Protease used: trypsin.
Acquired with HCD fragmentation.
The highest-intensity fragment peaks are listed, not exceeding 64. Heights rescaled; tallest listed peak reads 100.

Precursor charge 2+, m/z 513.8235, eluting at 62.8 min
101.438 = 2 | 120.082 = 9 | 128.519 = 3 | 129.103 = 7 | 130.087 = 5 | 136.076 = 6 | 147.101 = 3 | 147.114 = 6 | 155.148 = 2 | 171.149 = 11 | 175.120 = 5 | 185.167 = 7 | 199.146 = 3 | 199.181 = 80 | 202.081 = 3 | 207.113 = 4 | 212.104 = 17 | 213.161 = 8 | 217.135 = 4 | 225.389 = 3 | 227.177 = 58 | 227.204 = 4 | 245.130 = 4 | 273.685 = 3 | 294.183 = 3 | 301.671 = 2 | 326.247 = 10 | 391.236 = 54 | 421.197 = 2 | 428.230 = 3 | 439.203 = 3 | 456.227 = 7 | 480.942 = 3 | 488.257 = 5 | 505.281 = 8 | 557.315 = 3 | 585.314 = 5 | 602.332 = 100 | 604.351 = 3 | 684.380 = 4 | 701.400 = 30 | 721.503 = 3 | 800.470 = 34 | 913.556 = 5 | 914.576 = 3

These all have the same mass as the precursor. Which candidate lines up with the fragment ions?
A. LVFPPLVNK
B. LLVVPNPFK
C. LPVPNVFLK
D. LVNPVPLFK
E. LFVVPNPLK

Best fit: B
Counting the matched b and y ions gives 3 for A, 11 for B, 2 for C, 4 for D and 2 for E.

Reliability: secure
Fragment ions: 147.114 y1; 294.183 y2; 391.236 y3; 505.281 y4; 602.332 y5; 301.671 y5²⁺; 701.400 y6; 800.470 y7; 913.556 y8; 227.177 b2; 326.247 b3; 129.103 y1-H2O; 130.087 y1-NH3; 488.257 y4-NH3; 684.380 y6-NH3; 199.181 a2; 171.149 int VV-CO; 185.167 int LV-CO; 199.146 int VV; 212.104 int PN; 213.161 int LV; 217.135 int PF-CO; 245.130 int PF; 456.227 int PNPF; 120.082 imm(F)